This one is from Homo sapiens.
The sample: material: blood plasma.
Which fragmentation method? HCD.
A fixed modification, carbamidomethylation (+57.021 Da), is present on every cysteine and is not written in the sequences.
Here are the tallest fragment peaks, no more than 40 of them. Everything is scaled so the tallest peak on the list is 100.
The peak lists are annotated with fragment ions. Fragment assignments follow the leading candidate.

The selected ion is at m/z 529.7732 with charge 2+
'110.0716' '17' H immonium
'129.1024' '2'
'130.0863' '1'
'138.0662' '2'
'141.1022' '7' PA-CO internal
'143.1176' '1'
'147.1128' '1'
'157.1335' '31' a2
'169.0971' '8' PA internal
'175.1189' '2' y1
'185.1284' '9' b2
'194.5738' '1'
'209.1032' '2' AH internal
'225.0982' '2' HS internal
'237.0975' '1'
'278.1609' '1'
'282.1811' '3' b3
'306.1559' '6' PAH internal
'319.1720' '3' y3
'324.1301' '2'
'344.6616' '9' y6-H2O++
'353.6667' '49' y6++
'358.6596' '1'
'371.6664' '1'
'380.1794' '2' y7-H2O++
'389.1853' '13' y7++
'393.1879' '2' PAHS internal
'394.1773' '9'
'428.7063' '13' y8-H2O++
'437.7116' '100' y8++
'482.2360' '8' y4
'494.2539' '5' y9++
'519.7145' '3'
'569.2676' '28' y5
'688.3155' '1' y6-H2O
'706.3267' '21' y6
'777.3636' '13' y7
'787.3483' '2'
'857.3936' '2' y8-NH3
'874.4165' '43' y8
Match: ALPAHSYSGR (99%)
PTMs: none
Formula: C46H71N15O14
Share of listed intensity explained: 93%
Backbone bonds with an ion: 8 of 9
Neutral mass: 1057.532 Da
Residues the ladder does not order: S8-G9